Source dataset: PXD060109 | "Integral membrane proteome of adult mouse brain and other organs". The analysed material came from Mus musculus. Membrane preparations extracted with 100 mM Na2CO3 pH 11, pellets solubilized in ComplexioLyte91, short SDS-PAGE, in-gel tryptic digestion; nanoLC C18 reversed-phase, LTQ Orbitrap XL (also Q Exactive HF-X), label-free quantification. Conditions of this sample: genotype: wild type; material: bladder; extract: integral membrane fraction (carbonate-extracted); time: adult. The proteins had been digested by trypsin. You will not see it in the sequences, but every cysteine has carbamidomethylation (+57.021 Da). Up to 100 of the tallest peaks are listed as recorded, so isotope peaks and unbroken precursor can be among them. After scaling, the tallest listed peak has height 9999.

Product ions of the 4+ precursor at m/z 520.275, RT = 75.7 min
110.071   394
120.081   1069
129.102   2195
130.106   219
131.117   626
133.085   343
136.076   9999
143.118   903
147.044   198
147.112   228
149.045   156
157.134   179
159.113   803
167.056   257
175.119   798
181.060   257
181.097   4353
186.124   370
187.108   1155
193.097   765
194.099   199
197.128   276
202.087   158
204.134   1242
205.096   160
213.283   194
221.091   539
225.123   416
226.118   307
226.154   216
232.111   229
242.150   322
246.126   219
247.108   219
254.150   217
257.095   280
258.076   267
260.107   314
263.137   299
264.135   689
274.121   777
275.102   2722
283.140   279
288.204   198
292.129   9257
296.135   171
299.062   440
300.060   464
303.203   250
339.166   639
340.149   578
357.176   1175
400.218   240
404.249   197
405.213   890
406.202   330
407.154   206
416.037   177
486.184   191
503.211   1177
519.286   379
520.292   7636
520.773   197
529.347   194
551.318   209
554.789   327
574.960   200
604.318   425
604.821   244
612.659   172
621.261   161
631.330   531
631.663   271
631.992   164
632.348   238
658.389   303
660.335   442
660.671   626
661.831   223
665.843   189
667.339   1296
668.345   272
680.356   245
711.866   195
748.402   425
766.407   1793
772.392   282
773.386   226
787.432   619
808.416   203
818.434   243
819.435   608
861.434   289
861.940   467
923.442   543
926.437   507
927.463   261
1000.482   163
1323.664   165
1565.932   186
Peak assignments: no ion series assigned
Leading candidate: no confident match
Measured neutral mass: 2077.071 Da